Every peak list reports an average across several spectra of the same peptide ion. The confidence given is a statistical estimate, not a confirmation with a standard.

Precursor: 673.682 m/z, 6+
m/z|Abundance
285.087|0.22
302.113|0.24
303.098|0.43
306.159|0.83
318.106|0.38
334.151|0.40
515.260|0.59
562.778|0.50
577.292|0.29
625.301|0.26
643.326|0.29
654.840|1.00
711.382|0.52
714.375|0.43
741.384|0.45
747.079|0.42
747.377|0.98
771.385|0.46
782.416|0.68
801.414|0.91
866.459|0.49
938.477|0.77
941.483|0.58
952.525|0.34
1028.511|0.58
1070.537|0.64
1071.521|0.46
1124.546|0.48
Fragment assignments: 515.26 -> y4, 714.38 -> y6 +AK, 801.41 -> y7 +S, 938.48 -> y8 +H, 1124.55 -> y9 +W, 562.78 -> y9^2, 654.84 -> y11^2 +AI, 711.38 -> y12^2 +I, 782.42 -> y14^2 +AA, 866.46 -> y16^2 +PA, 625.30 -> b13^2
Proposed peptide: YMAGDPTAGKLSGGFLFKMYGLPAAAIAIWHSAKPENR (90%)
Modified residues: none; Monoisotopic mass: 4036.0492 Da; Bonds covered: 10 of 37; Taxon: Escherichia coli

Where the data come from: Source species: Escherichia coli. The fragmentation method was HCD.